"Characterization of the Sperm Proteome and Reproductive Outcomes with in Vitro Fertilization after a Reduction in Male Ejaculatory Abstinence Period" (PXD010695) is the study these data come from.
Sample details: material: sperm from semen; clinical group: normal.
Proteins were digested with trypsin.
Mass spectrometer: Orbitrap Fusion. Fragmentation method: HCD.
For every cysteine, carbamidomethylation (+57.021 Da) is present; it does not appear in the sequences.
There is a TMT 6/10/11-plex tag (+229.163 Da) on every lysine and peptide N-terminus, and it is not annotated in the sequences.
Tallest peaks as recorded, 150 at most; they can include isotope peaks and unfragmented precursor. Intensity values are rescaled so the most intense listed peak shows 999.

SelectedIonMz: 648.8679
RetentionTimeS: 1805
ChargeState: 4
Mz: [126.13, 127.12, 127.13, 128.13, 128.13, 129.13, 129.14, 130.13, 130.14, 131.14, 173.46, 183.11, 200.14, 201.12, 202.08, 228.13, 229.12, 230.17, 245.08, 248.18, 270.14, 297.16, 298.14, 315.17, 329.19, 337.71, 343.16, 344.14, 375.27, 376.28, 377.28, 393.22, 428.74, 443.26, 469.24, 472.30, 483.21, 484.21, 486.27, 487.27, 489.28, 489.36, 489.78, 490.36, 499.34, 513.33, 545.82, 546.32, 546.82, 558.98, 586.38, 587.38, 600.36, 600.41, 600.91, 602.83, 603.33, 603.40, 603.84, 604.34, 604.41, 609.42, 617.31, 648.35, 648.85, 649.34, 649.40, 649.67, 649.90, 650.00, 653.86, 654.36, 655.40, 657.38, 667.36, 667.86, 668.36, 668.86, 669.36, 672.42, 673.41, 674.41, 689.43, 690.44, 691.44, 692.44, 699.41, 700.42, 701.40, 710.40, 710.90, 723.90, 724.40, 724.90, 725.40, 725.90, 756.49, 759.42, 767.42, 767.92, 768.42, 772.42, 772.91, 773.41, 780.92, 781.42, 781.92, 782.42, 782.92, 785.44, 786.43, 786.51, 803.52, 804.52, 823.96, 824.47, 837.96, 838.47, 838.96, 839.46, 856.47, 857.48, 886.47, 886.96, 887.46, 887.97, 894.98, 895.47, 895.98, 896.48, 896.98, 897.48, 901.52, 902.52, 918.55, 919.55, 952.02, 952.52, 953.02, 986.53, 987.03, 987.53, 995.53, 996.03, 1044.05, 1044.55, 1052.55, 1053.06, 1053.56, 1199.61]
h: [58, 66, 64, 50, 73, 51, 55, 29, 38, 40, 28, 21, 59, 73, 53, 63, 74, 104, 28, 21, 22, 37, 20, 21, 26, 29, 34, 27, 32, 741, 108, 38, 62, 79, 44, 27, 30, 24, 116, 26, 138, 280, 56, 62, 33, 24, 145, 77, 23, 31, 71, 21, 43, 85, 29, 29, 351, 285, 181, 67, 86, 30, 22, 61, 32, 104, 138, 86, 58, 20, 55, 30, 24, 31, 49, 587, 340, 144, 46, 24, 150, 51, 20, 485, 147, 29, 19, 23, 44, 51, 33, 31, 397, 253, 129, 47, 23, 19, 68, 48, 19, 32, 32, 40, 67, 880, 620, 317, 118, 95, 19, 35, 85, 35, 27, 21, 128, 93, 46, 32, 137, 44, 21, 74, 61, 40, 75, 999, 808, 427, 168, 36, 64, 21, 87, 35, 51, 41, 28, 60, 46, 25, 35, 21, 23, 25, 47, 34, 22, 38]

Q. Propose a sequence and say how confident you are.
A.
* TCEKLDELNIDISNIK | 99%

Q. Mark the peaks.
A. 376.28 y1, 489.36 y2, 603.40 y3, 690.44 y4, 803.52 y5, 918.55 y6, 701.40 y14+++, 489.28 b4++, 545.82 b5++, 603.33 b6++, 667.86 b7++, 724.40 b8++, 781.42 b9++, 837.96 b10++, 895.47 b11++, 952.02 b12++, 995.53 b13++, 1052.55 b14++, 586.38 y3-NH3, 672.42 y4-H2O, 673.41 y4-NH3, 901.52 y6-NH3, 772.42 b9-H2O++, 886.47 b11-H2O++, 886.96 b11-NH3++, 986.53 b13-H2O++, 183.11 int. IS-H2O, 200.14 int. LN-CO, 201.12 int. IS, 202.08 int. SN, 228.13 int. LN, 229.12 int. LD, 245.08 int. DE, 297.16 int. ISN-H2O, 315.17 int. ISN, 343.16 int. NID, 230.17 intact tag, 126.13 reporter, 127.12 reporter, 127.13 reporter, 128.13 reporter, 128.13 reporter, 129.13 reporter, 129.14 reporter, 130.13 reporter, 130.14 reporter, 131.14 reporter, 377.28 y1 isotope, 489.78 b4++ isotope, 490.36 y2 isotope, 546.32 b5++ isotope, 546.82 b5++ 2nd isotope, 587.38 y3-NH3 isotope, 603.84 b6++ isotope, 604.34 b6++ 2nd isotope, 604.41 y3 isotope, 668.36 b7++ isotope, 668.86 b7++ 2nd isotope, 669.36 b7++ 3rd isotope, 674.41 y4-NH3 isotope, 691.44 y4 isotope, 692.44 y4 2nd isotope, 724.90 b8++ isotope, 725.40 b8++ 2nd isotope, 725.90 b8++ 3rd isotope, 772.91 b9-H2O++ isotope, 773.41 b9-H2O++ 2nd isotope, 781.92 b9++ isotope, 782.42 b9++ 2nd isotope, 782.92 b9++ 3rd isotope, 804.52 y5 isotope, 838.47 b10++ isotope, 838.96 b10++ 2nd isotope, 887.46 b11-NH3++ isotope, 887.97 b11-NH3++ 2nd isotope, 895.98 b11++ isotope, 896.48 b11++ 2nd isotope, 896.98 b11++ 3rd isotope, 902.52 y6-NH3 isotope, 919.55 y6 isotope, 952.52 b12++ isotope, 953.02 b12++ 2nd isotope, 987.03 b13-H2O++ isotope, 987.53 b13-H2O++ 2nd isotope, 996.03 b13++ isotope, 1053.06 b14++ isotope, 1053.56 b14++ 2nd isotope

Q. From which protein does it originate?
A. Glycerol kinase 2 (GK2, Q14410), residues 71 to 86.

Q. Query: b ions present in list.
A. b4, b5, b6, b7, b8, b9, b10, b11, b12, b13 and b14.

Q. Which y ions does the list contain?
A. y1, y2, y3, y4, y5, y6 and y14.